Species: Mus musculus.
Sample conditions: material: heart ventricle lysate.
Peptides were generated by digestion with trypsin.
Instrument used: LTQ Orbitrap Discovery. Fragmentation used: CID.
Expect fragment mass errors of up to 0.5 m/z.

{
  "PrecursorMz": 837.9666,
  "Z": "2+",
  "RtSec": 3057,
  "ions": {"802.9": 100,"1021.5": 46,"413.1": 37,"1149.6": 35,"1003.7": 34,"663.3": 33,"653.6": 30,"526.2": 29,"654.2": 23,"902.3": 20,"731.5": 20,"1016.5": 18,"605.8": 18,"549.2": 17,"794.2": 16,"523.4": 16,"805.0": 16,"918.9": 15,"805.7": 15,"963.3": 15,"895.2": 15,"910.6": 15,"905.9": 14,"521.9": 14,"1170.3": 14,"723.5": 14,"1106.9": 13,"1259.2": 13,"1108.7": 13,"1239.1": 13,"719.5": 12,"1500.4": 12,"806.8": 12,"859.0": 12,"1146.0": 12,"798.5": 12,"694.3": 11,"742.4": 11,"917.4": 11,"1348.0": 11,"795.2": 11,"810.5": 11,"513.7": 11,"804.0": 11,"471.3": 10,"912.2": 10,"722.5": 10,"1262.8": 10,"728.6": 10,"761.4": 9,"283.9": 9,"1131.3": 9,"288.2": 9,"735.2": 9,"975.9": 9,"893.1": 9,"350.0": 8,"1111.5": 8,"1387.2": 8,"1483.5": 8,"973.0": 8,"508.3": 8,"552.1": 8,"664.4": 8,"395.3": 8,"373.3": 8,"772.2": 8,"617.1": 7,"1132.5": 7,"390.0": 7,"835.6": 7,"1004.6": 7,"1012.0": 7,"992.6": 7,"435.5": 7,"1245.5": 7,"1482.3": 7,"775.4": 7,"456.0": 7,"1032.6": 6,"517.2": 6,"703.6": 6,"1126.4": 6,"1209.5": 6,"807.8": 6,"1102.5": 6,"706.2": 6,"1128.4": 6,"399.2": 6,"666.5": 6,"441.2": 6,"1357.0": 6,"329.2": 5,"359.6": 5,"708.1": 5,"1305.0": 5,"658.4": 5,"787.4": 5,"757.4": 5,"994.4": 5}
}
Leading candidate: [Carbamidomethyl]-LLELQSIGTNNFLR (prob. 75%)
Fragment annotation:
y2 288.2
y4 549.2
y5 663.3
y9 1021.5
y10 1149.6
b3 413.1
b4 526.2
b5 654.2
y8-NH3 917.4
y11-NH3 1245.5
b4-H2O 508.3
b9-H2O 994.4
y5 isotope 664.4